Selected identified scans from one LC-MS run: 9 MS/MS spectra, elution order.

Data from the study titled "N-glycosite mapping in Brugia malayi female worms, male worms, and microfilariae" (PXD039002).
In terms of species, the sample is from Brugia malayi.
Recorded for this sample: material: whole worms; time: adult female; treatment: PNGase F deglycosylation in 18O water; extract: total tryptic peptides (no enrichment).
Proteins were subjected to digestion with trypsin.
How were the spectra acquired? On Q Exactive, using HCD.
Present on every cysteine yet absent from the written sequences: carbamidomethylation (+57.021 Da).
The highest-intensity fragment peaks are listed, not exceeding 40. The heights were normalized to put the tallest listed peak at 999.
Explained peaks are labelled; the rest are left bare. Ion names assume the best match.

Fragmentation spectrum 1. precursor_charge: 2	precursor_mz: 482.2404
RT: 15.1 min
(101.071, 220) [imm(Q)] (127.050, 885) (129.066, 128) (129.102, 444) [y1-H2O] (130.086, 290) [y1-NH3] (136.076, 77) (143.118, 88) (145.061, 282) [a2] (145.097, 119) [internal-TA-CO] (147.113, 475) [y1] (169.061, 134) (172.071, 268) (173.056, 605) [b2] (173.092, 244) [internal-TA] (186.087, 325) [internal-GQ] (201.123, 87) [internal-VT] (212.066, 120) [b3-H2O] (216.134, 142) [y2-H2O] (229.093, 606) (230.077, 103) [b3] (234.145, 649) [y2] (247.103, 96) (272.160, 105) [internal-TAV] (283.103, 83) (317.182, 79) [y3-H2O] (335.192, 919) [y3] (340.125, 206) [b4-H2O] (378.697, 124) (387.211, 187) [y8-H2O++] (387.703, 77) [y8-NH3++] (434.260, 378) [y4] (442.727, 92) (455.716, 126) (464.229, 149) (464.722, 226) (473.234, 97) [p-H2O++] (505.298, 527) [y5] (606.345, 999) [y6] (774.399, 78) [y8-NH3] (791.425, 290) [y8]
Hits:
* GDGQTAVTSK, 99%
Modified residues: none
Calculated mass: 962.4669 Da
Precursor mass error: -0.7 ppm
Intensity explained: 72%
Taxon: Brugia malayi

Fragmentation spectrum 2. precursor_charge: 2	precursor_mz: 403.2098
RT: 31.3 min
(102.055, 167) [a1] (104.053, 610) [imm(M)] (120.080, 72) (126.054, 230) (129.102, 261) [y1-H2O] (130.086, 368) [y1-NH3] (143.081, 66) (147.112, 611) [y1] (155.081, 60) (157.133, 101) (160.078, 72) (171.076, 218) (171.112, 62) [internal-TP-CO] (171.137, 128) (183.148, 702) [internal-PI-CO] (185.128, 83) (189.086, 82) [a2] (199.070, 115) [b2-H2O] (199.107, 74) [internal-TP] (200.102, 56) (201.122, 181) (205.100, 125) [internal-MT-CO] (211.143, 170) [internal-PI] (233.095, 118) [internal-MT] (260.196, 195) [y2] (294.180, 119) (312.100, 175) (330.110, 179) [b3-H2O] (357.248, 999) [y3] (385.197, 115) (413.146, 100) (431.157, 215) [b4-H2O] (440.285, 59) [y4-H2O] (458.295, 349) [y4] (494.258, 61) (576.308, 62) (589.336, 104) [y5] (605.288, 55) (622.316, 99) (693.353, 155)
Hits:
* ESMTPIK, 99%
Modified residues: none
Calculated mass: 804.4051 Da
Precursor mass error: -0.1 ppm
Intensity explained: 72%
Taxon: Brugia malayi

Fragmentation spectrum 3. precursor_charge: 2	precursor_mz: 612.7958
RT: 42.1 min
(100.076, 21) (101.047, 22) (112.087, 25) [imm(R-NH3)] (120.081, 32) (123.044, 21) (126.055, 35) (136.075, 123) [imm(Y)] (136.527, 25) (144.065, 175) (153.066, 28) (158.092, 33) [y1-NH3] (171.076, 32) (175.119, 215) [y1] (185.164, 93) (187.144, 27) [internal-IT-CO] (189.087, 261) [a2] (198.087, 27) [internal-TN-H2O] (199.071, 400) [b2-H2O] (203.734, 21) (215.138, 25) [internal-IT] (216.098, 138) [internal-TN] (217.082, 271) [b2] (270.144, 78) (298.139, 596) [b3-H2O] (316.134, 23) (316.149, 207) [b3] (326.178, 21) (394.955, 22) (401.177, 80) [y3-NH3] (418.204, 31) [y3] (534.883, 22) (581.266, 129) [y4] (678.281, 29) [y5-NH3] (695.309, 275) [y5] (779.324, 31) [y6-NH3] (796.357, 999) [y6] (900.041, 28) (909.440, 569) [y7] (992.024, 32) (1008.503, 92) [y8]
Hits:
* DTVITNYNER, 99%
Modified residues: none
Calculated mass: 1223.5782 Da
Precursor mass error: -1.0 ppm
Intensity explained: 86%

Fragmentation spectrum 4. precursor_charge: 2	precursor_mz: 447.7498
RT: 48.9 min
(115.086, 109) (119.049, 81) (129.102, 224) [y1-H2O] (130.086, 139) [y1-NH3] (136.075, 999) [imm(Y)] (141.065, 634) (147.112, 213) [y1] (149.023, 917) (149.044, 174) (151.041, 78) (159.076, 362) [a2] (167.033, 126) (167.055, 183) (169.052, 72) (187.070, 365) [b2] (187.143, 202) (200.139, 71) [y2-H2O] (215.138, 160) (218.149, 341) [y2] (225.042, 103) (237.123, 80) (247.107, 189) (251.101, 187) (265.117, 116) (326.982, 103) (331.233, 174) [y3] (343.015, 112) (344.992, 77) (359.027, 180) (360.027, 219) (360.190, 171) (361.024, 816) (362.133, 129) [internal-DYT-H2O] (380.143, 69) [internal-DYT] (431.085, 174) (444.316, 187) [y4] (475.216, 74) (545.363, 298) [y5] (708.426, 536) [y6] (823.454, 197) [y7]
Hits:
* ADYTLIAK, 99%
Modified residues: none
Calculated mass: 893.4858 Da
Precursor mass error: -0.9 ppm
Intensity explained: 45%
Taxon: Brugia malayi

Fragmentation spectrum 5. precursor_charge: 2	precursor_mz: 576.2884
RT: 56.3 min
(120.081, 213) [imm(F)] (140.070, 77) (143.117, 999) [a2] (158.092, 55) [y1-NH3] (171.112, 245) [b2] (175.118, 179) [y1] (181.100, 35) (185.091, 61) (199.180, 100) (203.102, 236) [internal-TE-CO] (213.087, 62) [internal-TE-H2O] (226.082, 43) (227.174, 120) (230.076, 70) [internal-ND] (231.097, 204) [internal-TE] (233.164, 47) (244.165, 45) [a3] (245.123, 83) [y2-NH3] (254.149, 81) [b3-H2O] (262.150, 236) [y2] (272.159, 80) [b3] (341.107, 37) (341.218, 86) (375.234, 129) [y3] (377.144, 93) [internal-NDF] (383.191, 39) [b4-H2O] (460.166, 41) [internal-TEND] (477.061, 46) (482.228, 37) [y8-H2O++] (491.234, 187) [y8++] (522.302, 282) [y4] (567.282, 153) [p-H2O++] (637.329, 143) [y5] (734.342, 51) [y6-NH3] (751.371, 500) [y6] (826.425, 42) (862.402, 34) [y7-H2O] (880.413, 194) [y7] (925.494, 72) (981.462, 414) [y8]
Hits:
* GITENDFISR, 99%
Modified residues: none
Calculated mass: 1150.5619 Da
Precursor mass error: +0.3 ppm
Intensity explained: 87%
Taxon: Brugia malayi

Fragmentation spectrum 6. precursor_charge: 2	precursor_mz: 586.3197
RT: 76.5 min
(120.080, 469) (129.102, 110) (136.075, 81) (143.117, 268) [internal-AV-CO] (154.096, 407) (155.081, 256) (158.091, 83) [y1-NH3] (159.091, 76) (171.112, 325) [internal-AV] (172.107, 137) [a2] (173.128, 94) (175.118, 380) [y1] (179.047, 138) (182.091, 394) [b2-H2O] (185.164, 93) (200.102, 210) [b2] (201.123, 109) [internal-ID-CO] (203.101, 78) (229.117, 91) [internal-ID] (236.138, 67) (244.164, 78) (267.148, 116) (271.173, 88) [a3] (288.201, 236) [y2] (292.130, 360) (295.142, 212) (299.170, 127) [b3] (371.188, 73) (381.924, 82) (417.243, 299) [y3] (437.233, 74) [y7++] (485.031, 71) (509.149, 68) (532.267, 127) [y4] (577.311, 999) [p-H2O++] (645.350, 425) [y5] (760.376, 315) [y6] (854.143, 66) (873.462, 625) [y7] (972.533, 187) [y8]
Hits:
* QAVIDLDELR, 99%
Modified residues: none
Calculated mass: 1170.6245 Da
Precursor mass error: +0.3 ppm
Intensity explained: 65%
Taxon: Brugia malayi

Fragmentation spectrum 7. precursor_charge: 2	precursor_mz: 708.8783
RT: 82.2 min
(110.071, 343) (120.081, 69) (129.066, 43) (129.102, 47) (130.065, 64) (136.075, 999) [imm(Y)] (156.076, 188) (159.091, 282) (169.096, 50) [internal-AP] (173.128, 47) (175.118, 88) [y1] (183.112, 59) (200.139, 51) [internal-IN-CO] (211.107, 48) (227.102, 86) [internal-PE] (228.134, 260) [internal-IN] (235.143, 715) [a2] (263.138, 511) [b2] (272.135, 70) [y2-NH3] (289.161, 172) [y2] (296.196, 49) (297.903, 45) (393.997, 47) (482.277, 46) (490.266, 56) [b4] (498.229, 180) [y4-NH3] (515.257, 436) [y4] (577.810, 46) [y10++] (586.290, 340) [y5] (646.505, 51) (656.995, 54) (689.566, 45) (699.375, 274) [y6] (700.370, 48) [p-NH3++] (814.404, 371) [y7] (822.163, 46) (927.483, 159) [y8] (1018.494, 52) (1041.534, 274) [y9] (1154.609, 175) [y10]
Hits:
* YVINLDLAPENR, 99%
Modified residues: none
Calculated mass: 1415.7409 Da
Precursor mass error: +0.8 ppm
Intensity explained: 77%

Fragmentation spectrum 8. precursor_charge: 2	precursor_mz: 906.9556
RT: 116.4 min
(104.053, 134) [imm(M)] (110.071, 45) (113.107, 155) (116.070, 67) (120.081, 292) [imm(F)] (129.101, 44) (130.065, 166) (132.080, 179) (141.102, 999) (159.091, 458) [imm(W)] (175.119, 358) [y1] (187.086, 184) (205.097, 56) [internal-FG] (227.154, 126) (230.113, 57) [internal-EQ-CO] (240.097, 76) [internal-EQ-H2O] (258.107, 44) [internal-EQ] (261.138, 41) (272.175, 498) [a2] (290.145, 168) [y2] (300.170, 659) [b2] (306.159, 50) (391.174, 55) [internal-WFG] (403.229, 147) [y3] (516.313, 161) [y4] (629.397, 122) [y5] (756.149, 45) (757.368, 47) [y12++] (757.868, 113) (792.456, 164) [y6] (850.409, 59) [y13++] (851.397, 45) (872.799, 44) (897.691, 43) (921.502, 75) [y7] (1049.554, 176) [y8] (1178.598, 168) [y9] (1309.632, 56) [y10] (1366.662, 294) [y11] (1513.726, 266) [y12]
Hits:
* IWFGMEQEYLLLDR, 99%
Modified residues: none
Calculated mass: 1811.8916 Da
Precursor mass error: +2.8 ppm
Intensity explained: 66%

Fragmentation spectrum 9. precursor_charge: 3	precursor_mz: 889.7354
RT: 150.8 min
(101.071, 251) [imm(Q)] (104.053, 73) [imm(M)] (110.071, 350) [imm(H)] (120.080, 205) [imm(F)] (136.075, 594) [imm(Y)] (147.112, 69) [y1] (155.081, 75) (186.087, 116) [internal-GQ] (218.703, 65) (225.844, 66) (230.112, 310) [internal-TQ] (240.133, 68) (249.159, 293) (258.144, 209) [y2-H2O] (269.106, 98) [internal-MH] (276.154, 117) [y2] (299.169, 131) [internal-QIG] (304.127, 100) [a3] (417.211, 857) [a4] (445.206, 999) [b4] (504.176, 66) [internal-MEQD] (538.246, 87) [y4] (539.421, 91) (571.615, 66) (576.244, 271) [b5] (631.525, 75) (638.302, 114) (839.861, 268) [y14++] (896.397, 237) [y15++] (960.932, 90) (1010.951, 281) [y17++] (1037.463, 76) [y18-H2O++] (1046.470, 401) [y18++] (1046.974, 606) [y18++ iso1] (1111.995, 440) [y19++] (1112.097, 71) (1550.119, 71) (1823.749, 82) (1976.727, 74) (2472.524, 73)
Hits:
* (pyro)-QGYIMATQIGQIMHAMEQDFDEK, 90%
Modified residues: cyclisation to pyroglutamate on the N-terminus
Calculated mass: 2666.1815 Da
Precursor mass error: +1.1 ppm
Intensity explained: 84%
Taxon: Brugia malayi